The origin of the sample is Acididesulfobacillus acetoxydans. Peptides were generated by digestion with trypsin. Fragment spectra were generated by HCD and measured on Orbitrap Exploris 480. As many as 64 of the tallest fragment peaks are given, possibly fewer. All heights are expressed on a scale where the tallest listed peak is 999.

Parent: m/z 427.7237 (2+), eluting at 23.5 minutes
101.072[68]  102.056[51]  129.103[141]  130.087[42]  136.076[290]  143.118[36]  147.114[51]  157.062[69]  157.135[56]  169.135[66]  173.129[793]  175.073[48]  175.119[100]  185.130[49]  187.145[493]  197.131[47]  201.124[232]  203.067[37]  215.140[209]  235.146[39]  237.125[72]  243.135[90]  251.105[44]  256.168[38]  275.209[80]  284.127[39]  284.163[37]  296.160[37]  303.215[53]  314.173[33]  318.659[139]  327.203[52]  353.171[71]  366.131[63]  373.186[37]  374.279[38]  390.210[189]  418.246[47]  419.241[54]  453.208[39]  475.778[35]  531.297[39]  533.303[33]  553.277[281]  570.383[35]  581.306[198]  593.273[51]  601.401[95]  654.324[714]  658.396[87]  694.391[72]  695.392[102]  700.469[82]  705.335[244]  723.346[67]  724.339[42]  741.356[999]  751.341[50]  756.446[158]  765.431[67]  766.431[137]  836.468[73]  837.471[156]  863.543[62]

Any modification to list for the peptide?
None.

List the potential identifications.
ISTYTNR
Reliability: 99%

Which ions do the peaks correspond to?
y1: 175.119
y3: 390.210
y4: 553.277
y5: 654.324
y6: 741.356
b2: 201.124
y3-NH3: 373.186
y5-H2O^2: 318.659
y6-H2O: 723.346
b3-H2O: 284.163
a2: 173.129
Y immonium: 136.076

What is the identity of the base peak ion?
Peak m/z 741.356 -> y6: the last 6 residues (STYTNR), charge 1+.